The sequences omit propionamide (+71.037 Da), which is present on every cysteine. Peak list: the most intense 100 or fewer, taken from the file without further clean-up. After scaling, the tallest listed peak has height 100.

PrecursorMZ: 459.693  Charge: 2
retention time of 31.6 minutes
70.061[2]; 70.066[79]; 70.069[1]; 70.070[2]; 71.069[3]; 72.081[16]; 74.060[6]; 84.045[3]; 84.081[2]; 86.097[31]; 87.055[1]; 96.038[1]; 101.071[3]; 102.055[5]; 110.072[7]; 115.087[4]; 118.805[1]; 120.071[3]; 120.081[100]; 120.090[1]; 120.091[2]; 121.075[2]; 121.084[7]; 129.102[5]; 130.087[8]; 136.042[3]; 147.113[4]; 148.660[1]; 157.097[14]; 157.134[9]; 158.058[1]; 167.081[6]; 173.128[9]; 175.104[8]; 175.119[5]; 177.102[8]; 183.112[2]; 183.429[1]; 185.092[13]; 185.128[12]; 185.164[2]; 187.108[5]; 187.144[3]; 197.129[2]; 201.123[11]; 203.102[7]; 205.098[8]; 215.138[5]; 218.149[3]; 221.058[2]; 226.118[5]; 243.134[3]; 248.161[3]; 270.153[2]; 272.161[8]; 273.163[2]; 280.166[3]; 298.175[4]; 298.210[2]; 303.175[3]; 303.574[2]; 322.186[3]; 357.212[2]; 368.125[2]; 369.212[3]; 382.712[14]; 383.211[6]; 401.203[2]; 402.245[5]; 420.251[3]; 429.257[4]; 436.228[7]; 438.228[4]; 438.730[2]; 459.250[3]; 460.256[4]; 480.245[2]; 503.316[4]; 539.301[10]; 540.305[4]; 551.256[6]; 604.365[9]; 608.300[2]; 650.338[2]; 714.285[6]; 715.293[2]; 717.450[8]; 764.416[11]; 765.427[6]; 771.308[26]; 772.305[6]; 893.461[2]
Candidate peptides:
* FGM[Dioxidation]DNFR [0.75]
What each peak is:
87.06 → immonium N
120.08 → immonium F
175.12 → y1
177.10 → a2
205.10 → b2
322.19 → y2
368.13 → b3
436.23 → y3
551.26 → y4
714.29 → y5
715.29 → y5 iso1
771.31 → y6
772.31 → y6 iso1

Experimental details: The sample was prepared from Bos taurus. Recorded for this sample: strain: German Holstein; material: kidney cortex and medulla; medium: total mixed ration, 15% crude protein. Protease for the digest: trypsin. The data come from Q Exactive HF.